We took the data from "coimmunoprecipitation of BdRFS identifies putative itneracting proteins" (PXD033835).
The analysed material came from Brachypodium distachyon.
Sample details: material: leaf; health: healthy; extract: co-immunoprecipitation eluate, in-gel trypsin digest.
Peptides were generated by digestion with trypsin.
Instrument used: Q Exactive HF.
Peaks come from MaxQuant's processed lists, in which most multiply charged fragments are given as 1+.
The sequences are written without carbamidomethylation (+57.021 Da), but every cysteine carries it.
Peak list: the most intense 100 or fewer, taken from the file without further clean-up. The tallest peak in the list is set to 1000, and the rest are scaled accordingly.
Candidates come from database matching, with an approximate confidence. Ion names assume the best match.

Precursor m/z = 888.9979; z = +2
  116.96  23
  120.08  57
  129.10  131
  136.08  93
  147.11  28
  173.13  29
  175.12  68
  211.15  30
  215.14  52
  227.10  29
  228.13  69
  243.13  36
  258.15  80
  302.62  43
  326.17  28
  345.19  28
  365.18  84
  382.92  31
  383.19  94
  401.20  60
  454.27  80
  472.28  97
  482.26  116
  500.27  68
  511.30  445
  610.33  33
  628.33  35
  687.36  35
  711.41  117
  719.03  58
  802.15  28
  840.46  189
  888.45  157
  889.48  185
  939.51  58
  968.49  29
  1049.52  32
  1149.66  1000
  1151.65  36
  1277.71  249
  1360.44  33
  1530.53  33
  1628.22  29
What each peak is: y11 1149.66 | y5 511.30 | y12 1277.71 | y8 840.46 | y7 711.41 | b5-18 482.26 | a5 472.28 | b4-18 383.19 | internal TGV 258.15 | internal VQ 228.13 | y1 175.12 | b5 500.27 | b4 401.20 | y9 939.51 | a2 215.14 | b2 243.13 | b6 628.33 | b6-18 610.33 | internal PL 211.15 | b3-18 326.17
Peptide: ELTGVQPLVESLPPAAR
Reliability: 99%
Modified residues: none
Chemical formula: C79H133N21O25
Precursor error: +1.7 ppm
Explained intensity: 69%
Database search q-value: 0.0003
Source protein: Chloroplast inner envelope protein (LOC104583675, A0A2K2D022)
Protein positions: 218-234
Species: Brachypodium distachyon
Measured neutral mass: 1775.981 Da